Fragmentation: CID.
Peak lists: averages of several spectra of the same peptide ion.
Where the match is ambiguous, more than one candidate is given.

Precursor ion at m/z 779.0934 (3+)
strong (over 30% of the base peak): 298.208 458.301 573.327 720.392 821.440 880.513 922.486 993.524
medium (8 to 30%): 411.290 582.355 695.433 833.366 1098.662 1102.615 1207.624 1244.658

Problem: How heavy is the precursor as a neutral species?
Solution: 2334.258 Da [(m/z − 1.00728) × 3].

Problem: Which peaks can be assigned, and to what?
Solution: y4 458.301, y5 +N[Deamidated] 573.327, y6 +F 720.392, y7 +T 821.440, y8 +T 922.486, y9 +A 993.524, y11 +DV 1207.624, b3 +ALL 298.208, b4 +I 411.290, b7 +GGG 582.355, b8 +I 695.433, b10 +AN 880.513

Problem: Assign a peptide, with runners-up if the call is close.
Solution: ALLIGGGIANFTDVATTFN[Deamidated]GIIR
Posterior probability: 0.99
Other contenders: none

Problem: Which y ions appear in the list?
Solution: y4, y5, y6, y7, y8, y9 and y11.

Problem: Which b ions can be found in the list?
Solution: b3, b4, b7, b8 and b10.